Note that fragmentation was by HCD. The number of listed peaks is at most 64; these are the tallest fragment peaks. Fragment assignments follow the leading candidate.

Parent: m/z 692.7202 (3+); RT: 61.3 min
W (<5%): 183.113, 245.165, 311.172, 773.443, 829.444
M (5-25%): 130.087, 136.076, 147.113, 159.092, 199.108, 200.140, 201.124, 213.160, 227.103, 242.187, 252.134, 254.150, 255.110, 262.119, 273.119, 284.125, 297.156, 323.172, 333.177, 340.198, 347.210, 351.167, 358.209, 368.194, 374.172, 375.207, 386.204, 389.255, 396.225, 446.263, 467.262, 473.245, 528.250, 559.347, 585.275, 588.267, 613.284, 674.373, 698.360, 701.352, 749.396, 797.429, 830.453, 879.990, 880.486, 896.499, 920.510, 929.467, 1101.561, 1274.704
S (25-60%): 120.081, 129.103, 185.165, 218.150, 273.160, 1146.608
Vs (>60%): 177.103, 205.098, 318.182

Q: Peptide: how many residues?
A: Residues: 20.

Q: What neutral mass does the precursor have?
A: In daltons, 2075.139, from (m/z − 1.00728) × 3.

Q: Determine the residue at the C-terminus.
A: K (lysine).

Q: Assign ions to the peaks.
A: 147.113 y1 +K, 218.150 y2 +A, 333.177 y3 +N[Deamidated], 446.263 y4 +I, 559.347 y5 +I, 674.373 y6 +D, 773.443 y7 +V, 920.510 y8 +F, 1146.608 y10 +PE, 1274.704 y11 +K, 830.453 y16^2, 879.990 y17^2 +V, 205.098 b2 +GF, 318.182 b3 +L, 129.103 y1-H2O, 130.087 y1-NH3, 200.140 y2-H2O, 201.124 y2-NH3, 177.103 a2, 185.165 int. LV-CO, 199.108 int. PE-CO, 213.160 int. LV, 227.103 int. PE, 242.187 int. LK, 273.119 int. GGAS, 374.172 int. PEF, 588.267 int. PEFVD, 701.352 int. PEFVDI, 120.081 F immonium, 880.486 y17^2 isotope

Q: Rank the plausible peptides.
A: GFLVGGASLKPEFVDIIN[Deamidated]AK, 99%

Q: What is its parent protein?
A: Triosephosphate isomerase (TPI1, P60174), residues 229 to 248.

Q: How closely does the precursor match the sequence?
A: Error in ppm: +4.1 (calculated m/z 692.7174).